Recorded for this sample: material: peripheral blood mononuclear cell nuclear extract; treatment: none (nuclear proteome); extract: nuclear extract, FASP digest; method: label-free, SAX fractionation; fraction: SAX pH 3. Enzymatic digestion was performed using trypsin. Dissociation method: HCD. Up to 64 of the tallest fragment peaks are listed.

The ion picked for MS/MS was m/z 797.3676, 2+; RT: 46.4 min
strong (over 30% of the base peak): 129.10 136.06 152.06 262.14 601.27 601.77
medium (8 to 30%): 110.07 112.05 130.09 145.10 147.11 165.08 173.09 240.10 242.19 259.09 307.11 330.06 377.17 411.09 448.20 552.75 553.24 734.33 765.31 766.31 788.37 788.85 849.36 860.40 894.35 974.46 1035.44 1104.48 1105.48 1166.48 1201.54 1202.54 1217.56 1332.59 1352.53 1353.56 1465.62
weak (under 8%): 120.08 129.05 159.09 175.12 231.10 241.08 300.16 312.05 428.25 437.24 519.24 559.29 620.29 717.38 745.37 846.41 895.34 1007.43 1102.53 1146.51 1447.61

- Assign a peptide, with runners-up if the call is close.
  KLGEMWN[Deamidated]NTAADDK
Estimated probability: 99%

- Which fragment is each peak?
  129.10: y1-H2O, 130.09: y1-NH3, 147.11: y1, 159.09: W immonium, 242.19: b2, 262.14: y2, 300.16: int. LGE, 377.17: y3, 428.25: b4, 448.20: y4, 519.24: y5, 559.29: b5, 620.29: y6, 734.33: y7, 745.37: b6, 788.37: precursor-H2O^2+, 788.85: precursor-NH3^2+, 849.36: y8, 860.40: b7, 1035.44: y9, 1166.48: y10, 1217.56: b11, 1332.59: b12, 1352.53: y12, 1447.61: b13, 1465.62: y13
Likely co-fragmented peptide: EEMPPLEGDDDTSR/2 at m/z 795.84, with 175.12: y1, 259.09: b2, 894.35: y8, 1007.43: y9, 1104.48: y10, 1201.54: y11